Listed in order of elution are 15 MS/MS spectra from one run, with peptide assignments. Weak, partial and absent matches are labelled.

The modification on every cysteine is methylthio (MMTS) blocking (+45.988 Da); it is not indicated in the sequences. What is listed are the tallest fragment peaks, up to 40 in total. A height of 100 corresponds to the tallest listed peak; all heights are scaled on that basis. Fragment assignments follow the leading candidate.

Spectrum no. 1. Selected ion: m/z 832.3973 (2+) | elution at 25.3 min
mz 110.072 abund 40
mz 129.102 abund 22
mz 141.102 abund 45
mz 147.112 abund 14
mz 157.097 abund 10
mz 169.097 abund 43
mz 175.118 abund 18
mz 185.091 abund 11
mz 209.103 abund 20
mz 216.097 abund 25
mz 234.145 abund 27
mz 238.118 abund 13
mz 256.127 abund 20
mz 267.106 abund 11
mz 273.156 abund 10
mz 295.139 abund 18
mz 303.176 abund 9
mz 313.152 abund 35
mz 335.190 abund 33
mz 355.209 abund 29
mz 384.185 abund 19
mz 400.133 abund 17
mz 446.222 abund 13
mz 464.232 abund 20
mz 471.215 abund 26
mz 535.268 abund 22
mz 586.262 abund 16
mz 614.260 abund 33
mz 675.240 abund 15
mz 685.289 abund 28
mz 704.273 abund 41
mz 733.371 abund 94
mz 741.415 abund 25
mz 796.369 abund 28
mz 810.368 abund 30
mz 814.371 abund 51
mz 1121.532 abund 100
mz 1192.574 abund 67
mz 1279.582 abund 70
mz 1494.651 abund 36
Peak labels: 147.11 (y(1) +K), 234.15 (y(2) +S), 335.19 (y(3) +T), 464.23 (y(4) +E), 535.27 (y(5) +A), 733.37 (y(7) +PT), 1121.53 (y(11)), 1192.57 (y(12) +A), 1279.58 (y(13) +S), 796.37 (y(16) 2+ +PSQ), 169.10 (b(2) +AP), 256.13 (b(3) +S), 384.19 (b(4) +Q), 471.22 (b(5) +S), 129.10 (y(1)-H2O), 446.22 (y(4)-H2O), 238.12 (b(3)-H2O), 141.10 (a(2)), 157.10 (int. PS-CO), 185.09 (int. PS), 216.10 (int. SQ)
Assignment: APSQSAGTETPTAETSK via the M+1 peak
Assignment confidence: 0.99
Mods: none; Observed mass: 1662.780 Da (M+1 peak)

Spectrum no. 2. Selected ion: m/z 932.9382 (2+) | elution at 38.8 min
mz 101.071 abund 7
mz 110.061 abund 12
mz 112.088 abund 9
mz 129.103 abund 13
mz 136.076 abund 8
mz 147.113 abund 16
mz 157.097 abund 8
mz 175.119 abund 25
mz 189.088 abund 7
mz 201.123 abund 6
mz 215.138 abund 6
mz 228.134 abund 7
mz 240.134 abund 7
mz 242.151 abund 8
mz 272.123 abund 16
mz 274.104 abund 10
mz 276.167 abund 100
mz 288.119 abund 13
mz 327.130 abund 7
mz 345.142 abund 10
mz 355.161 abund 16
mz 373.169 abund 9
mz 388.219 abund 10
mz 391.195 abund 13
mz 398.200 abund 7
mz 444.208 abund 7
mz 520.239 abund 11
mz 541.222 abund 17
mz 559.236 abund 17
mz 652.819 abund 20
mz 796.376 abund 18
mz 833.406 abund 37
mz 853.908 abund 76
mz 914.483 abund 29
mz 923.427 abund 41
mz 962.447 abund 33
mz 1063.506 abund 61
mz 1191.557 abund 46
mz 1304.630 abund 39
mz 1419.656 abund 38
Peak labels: 175.12 (y(1) +R), 276.17 (y(2) +T), 391.20 (y(3) +D), 520.24 (y(4) +E), 833.41 (y(7) +ANK), 962.45 (y(8) +E), 1063.51 (y(9) +T), 1191.56 (y(10) +Q), 1304.63 (y(11) +L), 652.82 (y(11) 2+), 1419.66 (y(12) +D), 796.38 (y(14) 2+ +TA), 853.91 (y(15) 2+ +D), 157.10 (b(2) +VG), 272.12 (b(3) +D), 373.17 (b(4) +T), 444.21 (b(5) +A), 559.24 (b(6) +D), 355.16 (b(4)-H2O), 541.22 (b(6)-H2O), 129.10 (a(2)), 923.43 (precursor-NH3 2+), 242.15 (int. LQ), 274.10 (int. GDT), 288.12 (int. DTA), 345.14 (int. GDTA), 101.07 (Q immonium), 112.09 (R-NH3 immonium)
Assignment: VGDTADLQTEANKEDTR via the M+2 peak
Assignment confidence: 0.99
Mods: none; Observed mass: 1863.862 Da (M+2 peak)

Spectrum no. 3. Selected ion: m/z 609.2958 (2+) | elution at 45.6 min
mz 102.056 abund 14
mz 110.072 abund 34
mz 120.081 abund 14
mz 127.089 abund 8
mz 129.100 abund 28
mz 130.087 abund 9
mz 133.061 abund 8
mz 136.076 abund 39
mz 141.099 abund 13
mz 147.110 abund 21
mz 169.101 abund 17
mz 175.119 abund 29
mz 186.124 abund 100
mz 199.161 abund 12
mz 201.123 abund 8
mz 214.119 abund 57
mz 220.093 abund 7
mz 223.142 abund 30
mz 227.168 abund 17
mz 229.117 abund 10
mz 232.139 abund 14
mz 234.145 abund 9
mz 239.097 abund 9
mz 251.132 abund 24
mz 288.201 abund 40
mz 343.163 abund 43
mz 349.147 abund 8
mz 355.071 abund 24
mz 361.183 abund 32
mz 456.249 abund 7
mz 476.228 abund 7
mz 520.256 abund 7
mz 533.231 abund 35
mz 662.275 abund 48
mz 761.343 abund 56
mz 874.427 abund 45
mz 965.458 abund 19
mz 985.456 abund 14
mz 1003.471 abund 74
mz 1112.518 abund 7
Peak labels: 175.12 (y(1) +R), 232.14 (y(2) +G), 361.18 (y(3) +E), 533.23 (y(5) +GD), 662.28 (y(6) +E), 761.34 (y(7) +V), 874.43 (y(8) +L), 1003.47 (y(9) +E), 214.12 (b(2) +NV), 343.16 (b(3) +E), 456.25 (b(4) +L), 985.46 (b(9)), 186.12 (a(2)), 201.12 (int. VE-CO), 229.12 (int. VE), 102.06 (E immonium)
Assignment: NVELVEGDEGR via the M+1 peak
Assignment confidence: 0.99
Mods: none; Observed mass: 1216.577 Da (M+1 peak)

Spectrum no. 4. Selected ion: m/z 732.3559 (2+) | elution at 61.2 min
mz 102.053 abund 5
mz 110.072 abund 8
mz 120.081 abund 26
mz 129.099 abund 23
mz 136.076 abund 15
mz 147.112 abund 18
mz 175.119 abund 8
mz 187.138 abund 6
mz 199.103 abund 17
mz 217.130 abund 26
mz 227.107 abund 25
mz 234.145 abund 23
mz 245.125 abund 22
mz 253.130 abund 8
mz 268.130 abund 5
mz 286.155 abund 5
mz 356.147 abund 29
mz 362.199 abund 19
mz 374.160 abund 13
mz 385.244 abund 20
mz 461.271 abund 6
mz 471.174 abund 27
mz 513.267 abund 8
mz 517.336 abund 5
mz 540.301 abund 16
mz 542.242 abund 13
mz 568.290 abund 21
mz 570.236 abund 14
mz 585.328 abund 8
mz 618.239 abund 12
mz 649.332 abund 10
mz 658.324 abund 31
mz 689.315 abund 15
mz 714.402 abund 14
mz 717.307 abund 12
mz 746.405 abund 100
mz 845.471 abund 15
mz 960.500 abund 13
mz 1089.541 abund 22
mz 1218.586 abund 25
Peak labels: 147.11 (y(1) +K), 234.15 (y(2) +S), 362.20 (y(3) +Q), 461.27 (y(4) +V), 746.41 (y(7) +PST), 845.47 (y(8) +V), 960.50 (y(9) +D), 1089.54 (y(10) +E), 1218.59 (y(11) +E), 658.32 (y(12) 2+ +P), 245.13 (b(2) +FP), 618.24 (b(5) +EED), 717.31 (b(6) +V), 217.13 (a(2)), 689.32 (a(6)), 356.15 (int. PEE), 471.17 (int. PEED), 513.27 (int. PSTVQ), 570.24 (int. PEEDV), 102.05 (E immonium), 120.08 (F immonium)
Assignment: FPEEDVPSTVQSK via the M+1 peak
Assignment confidence: 0.99
Mods: none; Observed mass: 1462.697 Da (M+1 peak)

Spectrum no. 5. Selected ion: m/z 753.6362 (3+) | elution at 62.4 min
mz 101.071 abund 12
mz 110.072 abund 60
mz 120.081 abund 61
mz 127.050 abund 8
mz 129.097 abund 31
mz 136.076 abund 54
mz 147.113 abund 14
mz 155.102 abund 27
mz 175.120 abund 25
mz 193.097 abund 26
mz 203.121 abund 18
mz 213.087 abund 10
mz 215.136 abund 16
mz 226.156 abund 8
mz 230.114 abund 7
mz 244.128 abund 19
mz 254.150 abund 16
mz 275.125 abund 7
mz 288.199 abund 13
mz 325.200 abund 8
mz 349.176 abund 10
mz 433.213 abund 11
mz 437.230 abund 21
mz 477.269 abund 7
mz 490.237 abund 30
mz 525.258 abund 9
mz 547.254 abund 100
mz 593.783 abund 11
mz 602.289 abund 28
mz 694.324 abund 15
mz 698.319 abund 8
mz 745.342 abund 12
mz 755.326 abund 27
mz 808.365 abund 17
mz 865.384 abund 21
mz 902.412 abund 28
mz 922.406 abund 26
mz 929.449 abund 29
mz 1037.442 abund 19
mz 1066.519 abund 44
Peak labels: 175.12 (y(1) +R), 433.21 (y(5)), 490.24 (y(6) +G), 547.25 (y(7) +G), 694.32 (y(8) +F), 808.37 (y(10) +GG), 865.38 (y(11) +G), 922.41 (y(12) +G), 1037.44 (y(13) +N[Deamidated]), 193.10 (a(2)), 120.08 (F immonium), 136.08 (Y immonium)
Assignment: GYGGSSTYDGYNN[Deamidated]GGGGFGGGSGGR
Assignment confidence: 0.85
Mods: deamidation on N13; Observed mass: 2257.887 Da

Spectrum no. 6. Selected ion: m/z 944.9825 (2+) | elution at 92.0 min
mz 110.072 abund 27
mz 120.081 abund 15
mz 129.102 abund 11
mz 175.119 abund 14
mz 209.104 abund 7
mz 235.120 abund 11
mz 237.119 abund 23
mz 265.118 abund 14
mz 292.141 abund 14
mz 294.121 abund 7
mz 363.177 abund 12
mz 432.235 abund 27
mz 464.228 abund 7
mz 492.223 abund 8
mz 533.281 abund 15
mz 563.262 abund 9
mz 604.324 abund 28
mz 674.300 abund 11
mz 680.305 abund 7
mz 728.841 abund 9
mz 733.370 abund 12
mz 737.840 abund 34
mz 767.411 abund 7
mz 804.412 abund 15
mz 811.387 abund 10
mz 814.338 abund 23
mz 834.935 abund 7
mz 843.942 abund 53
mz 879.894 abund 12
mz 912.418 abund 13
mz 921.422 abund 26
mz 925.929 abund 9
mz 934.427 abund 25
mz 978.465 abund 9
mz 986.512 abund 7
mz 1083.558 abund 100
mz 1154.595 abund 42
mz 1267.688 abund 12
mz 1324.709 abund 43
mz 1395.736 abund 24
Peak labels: 175.12 (y(1) +R), 432.24 (y(3) +WA), 986.51 (y(9)), 1083.56 (y(10) +P), 1154.60 (y(11) +A), 1267.69 (y(12) +L), 1324.71 (y(13) +G), 1395.74 (y(14) +A), 843.94 (y(17) 2+ +PGH), 492.22 (b(5)), 563.26 (b(6) +A), 733.37 (b(8) +GL), 804.41 (b(9) +A), 533.28 (y(10)-H2O 2+), 834.94 (y(17)-H2O 2+), 464.23 (a(5)), 209.10 (int. HA), 292.14 (int. PGH), 363.18 (int. PGHA), 110.07 (H immonium)
Assignment: AEPGHAGLAPGPALTDWAR via the M+2 peak
Assignment confidence: 0.99
Mods: none; Observed mass: 1887.950 Da (M+2 peak)

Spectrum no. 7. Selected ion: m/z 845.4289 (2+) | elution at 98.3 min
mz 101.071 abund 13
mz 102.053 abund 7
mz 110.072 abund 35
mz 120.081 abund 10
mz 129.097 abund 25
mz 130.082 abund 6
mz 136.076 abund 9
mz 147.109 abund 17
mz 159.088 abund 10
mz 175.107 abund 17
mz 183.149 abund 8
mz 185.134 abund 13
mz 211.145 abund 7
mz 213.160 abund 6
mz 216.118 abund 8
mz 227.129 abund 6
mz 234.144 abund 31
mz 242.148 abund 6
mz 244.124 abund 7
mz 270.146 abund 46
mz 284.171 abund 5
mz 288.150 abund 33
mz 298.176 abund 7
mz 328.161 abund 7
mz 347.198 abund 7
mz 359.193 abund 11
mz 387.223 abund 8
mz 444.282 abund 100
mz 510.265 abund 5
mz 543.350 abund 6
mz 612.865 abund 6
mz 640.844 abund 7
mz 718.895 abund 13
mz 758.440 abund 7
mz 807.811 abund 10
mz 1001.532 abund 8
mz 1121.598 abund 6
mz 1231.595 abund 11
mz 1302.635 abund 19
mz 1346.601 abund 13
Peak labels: 234.14 (y(2) +SK), 444.28 (y(4) +PI), 543.35 (y(5) +V), 758.44 (y(7) +NT), 1001.53 (y(9) +GW), 1231.60 (y(11) +DD), 1302.64 (y(12) +A), 387.22 (b(4)), 270.15 (b(3)-H2O), 183.15 (int. PI-CO), 211.15 (int. PI), 213.16 (int. LV), 298.18 (int. TVP)
Assignment: SSLVADDGWNTVPISK via the M+1 peak
Assignment confidence: 0.99
Mods: none; Observed mass: 1688.843 Da (M+1 peak)

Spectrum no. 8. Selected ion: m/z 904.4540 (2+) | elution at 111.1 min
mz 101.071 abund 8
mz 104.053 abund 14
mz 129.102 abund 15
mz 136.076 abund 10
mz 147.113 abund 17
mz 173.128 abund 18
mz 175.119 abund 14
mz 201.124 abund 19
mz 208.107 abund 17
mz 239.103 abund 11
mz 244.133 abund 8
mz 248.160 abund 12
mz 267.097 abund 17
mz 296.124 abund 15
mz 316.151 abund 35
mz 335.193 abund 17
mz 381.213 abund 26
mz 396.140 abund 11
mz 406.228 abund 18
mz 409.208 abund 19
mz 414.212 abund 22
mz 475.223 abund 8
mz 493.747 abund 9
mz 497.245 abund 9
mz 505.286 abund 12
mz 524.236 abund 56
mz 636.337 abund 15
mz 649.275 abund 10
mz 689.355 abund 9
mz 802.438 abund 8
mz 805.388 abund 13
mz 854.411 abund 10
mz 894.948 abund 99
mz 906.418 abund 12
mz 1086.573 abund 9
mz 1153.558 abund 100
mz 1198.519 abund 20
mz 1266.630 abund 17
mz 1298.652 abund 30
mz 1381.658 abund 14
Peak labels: 147.11 (y(1) +K), 248.16 (y(2) +T), 335.19 (y(3) +S), 406.23 (y(4) +A), 636.34 (y(6) +MV), 854.41 (y(8) +SM), 1153.56 (y(11) +PTT), 1266.63 (y(12) +L), 1381.66 (y(13) +D), 129.10 (y(1)-H2O), 208.11 (b(2)-H2O), 296.12 (b(3)-NH3), 409.21 (b(4)-NH3), 524.24 (b(5)-NH3), 101.07 (a(1)), 894.95 (precursor-H2O 2+), 173.13 (int. SL-CO), 201.12 (int. SL), 316.15 (int. SLD), 104.05 (M immonium)
Assignment: QPSLDLPTTSMMVASTK via the M+1 peak
Assignment confidence: 0.99
Mods: none; Observed mass: 1806.893 Da (M+1 peak)

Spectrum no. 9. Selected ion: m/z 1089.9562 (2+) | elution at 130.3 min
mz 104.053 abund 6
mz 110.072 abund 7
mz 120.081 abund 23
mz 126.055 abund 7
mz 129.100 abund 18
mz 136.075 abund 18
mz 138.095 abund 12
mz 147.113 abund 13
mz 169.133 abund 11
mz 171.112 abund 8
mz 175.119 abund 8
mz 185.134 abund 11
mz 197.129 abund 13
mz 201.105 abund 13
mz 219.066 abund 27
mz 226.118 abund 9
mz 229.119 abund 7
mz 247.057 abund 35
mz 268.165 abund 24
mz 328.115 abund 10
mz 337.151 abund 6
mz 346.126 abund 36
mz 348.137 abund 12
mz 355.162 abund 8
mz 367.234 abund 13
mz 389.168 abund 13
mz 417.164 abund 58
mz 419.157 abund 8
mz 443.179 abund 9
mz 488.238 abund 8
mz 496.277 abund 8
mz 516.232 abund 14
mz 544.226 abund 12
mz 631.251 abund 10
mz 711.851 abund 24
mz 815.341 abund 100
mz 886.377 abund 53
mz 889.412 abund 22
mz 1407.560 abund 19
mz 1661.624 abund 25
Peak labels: 147.11 (y(1) +K), 443.18 (y(3) +FC), 544.23 (y(4) +T), 631.25 (y(5) +S), 815.34 (y(7) +PS), 886.38 (y(8) +A), 247.06 (b(2) +CP), 346.13 (b(3) +V), 417.16 (b(4) +A), 516.23 (b(5) +V), 328.12 (b(3)-H2O), 219.07 (a(2)), 389.17 (a(4)), 488.24 (a(5)), 169.13 (int. PV-CO), 171.11 (int. VA), 197.13 (int. PV), 229.12 (int. VE), 268.17 (int. PVA), 367.23 (int. PVAV), 496.28 (int. PVAVE), 104.05 (M immonium), 120.08 (F immonium)
Assignment: CPVAVEDADDMVAPSSTFCK via the M+2 peak
Assignment confidence: 0.90
Mods: only the fixed ones; Observed mass: 2177.898 Da (M+2 peak)

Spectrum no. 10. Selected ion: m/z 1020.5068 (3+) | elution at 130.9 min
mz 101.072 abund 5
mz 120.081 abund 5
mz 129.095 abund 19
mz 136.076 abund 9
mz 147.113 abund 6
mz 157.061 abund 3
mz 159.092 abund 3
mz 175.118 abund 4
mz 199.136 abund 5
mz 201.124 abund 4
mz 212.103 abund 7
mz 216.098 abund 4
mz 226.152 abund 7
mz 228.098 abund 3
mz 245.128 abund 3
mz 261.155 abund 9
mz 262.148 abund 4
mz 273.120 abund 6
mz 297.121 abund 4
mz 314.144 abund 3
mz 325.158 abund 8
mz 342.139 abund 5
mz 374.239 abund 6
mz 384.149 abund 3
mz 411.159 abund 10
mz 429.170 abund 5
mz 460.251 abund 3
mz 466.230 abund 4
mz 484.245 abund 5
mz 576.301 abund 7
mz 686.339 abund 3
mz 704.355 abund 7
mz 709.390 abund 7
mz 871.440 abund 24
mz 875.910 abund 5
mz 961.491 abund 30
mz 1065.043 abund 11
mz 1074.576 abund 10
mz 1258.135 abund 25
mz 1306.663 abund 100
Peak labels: 147.11 (y(1) +K), 261.16 (y(2) +N), 374.24 (y(3) +L), 576.30 (y(5) +SD), 704.36 (y(6) +Q), 961.49 (y(9) +GSL), 1074.58 (y(10) +L), 1306.66 (y(12) +TM), 1065.04 (y(20) 2+), 1258.14 (y(24) 2+), 273.12 (b(4)), 686.34 (y(6)-H2O), 342.14 (b(5)-H2O), 429.17 (b(6)-H2O), 101.07 (a(2)), 201.12 (int. SL), 216.10 (int. SQ)
Assignment: AGGSSSPPSTTPKPGSQLDTMLGSLQSDLNK via the M+1 peak
Assignment confidence: 0.90
Mods: none; Observed mass: 3058.499 Da (M+1 peak)

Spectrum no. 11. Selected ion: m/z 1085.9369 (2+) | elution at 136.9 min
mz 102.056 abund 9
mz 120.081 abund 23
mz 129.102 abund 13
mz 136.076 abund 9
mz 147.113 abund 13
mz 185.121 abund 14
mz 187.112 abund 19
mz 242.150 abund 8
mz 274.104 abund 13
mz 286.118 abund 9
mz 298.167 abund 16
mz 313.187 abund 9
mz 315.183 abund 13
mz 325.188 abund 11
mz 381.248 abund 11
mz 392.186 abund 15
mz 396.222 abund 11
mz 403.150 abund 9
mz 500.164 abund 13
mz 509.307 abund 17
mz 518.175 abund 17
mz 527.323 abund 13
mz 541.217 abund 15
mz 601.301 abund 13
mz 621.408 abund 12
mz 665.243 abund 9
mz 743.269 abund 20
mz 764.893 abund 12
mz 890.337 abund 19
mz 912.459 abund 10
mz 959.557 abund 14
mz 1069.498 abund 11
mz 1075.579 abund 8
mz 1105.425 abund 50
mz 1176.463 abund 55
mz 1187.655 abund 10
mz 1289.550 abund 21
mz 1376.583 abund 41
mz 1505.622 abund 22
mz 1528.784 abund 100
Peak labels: 147.11 (y(1) +K), 541.22 (y(5)), 743.27 (y(7) +SD), 890.34 (y(8) +F), 1105.43 (y(10) +SQ), 1176.46 (y(11) +A), 1289.55 (y(12) +L), 1376.58 (y(13) +S), 1505.62 (y(14) +E), 274.10 (b(3) +SGE), 403.15 (b(4) +E), 518.18 (b(5) +D), 665.24 (b(6) +F), 129.10 (y(1)-H2O), 500.16 (b(5)-H2O), 102.06 (E immonium), 120.08 (F immonium)
Assignment: SGEEDFESLASQFSDCSSAK via the M+1 peak
Assignment confidence: 0.99
Mods: only the fixed ones; Observed mass: 2169.859 Da (M+1 peak)

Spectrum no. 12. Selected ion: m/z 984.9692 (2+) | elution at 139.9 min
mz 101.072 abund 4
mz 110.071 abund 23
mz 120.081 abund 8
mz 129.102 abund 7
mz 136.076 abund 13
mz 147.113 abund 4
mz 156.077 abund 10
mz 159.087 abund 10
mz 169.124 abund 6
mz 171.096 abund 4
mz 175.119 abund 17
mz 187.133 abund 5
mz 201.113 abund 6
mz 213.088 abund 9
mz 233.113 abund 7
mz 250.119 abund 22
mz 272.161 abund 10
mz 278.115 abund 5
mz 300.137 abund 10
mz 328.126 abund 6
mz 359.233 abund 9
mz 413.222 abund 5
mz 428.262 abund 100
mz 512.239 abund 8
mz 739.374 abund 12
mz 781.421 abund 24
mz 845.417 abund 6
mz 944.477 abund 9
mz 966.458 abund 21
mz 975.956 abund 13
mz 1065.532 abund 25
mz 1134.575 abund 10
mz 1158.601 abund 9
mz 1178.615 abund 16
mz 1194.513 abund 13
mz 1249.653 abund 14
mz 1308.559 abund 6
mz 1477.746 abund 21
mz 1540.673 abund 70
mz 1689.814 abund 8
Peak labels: 175.12 (y(1) +R), 359.23 (y(3) +AL), 966.46 (y(9)), 1065.53 (y(10) +V), 1178.62 (y(11) +I), 1249.65 (y(12) +A), 1477.75 (y(14) +PM), 739.37 (y(14) 2+), 1689.81 (y(16) +PD), 845.42 (y(16) 2+), 278.12 (b(2) +NY), 250.12 (a(2)), 300.14 (int. PMA), 413.22 (int. PMAI), 136.08 (Y immonium)
Assignment: NYPDPMAIVNSYGADALR via the M+2 peak
Assignment confidence: 0.90
Mods: none; Observed mass: 1967.924 Da (M+2 peak)

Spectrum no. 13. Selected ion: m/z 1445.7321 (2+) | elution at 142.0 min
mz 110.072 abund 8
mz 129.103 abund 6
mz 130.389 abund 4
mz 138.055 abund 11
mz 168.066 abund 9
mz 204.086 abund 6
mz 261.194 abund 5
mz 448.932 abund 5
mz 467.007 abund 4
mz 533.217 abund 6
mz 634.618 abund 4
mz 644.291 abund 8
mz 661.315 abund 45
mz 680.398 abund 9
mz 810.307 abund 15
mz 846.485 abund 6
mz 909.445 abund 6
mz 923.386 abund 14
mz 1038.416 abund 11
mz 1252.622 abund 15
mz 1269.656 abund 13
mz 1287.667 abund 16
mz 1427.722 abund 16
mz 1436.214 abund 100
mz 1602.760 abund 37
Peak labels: 661.32 (y(6)), 810.31 (y(7) +C), 923.39 (y(8) +L), 1038.42 (y(9) +D), 1602.76 (y(15)), 1252.62 (y(24) 2+), 1287.67 (b(13)), 129.10 (y(1)-H2O), 644.29 (y(6)-NH3), 1269.66 (b(13)-H2O), 1436.21 (precursor-H2O 2+), 110.07 (H immonium)
Assignment: QVASHVGLHSASIPGILALDLCPSDTNK via the M+1 peak
Assignment confidence: 0.60
Observed mass: 2889.450 Da (M+1 peak)

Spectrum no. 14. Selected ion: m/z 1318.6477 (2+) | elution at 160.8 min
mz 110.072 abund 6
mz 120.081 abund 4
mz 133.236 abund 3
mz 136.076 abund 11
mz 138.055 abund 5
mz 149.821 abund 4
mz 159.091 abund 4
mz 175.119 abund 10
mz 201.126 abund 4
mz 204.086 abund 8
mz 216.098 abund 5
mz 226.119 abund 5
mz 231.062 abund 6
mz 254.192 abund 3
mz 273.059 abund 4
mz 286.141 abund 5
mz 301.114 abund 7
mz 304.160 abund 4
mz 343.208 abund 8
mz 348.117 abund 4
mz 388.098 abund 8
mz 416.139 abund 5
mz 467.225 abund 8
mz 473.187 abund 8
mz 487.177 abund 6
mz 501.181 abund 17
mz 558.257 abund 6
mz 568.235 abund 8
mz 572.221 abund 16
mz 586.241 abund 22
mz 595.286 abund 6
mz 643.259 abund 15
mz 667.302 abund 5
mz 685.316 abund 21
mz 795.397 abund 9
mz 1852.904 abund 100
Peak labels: 175.12 (y(1) +R), 304.16 (y(2) +E), 467.23 (y(3) +Y), 595.29 (y(4) +Q), 795.40 (y(6) +SL), 1852.90 (y(14)), 685.32 (b(7)), 667.30 (b(7)-H2O), 201.13 (int. IS), 286.14 (int. DAV), 301.11 (int. N[Deamidated]GQ), 416.14 (int. N[Deamidated]GQD), 136.08 (Y immonium), 159.09 (W immonium)
Assignment: VVN[Deamidated]GQDAVPYSWPWQISLQYER
Assignment confidence: 0.85
Mods: deamidation on N3; Observed mass: 2635.281 Da

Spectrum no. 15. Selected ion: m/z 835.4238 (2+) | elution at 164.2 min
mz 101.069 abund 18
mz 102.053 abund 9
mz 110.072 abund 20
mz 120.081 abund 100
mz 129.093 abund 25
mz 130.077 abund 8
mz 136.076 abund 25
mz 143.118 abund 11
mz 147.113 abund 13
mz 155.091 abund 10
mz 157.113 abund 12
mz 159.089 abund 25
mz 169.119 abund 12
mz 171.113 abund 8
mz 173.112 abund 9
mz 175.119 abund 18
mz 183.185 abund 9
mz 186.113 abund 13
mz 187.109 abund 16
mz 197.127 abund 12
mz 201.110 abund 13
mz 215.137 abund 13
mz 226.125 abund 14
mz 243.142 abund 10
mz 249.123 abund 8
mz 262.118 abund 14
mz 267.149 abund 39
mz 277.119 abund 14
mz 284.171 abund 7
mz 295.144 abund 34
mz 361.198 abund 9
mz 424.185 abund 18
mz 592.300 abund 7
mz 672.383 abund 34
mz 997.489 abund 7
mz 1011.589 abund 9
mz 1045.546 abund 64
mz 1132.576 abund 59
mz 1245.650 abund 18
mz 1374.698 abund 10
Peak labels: 175.12 (y(1) +R), 672.38 (y(5)), 1045.55 (y(8) +PFE), 1132.58 (y(9) +S), 1245.65 (y(10) +I), 1374.70 (y(11) +E), 295.14 (b(2) +FF), 424.19 (b(3) +E), 267.15 (a(2)), 197.13 (int. LT-H2O), 215.14 (int. LT), 249.12 (int. FE-CO), 277.12 (int. FE), 102.05 (E immonium), 120.08 (F immonium)
Assignment: FFEISPFEPWLTR via the M+1 peak
Assignment confidence: 0.99
Mods: none; Observed mass: 1668.833 Da (M+1 peak)

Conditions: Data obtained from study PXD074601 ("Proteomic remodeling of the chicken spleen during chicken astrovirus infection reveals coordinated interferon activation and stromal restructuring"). The specimen is from Gallus gallus. The study asks how chicken astrovirus infection, linked to white chick syndrome, changes the spleen proteome. Twenty-one-day-old specific-pathogen-free White Leghorn chickens were orally infected with the virus or given PBS, and spleens taken 4 days later were compared by label-free quantitative proteomics and integrated with earlier RNA-seq data. Proteolysis was carried out with trypsin. The mass spectrometer used for acquisition was Q Exactive.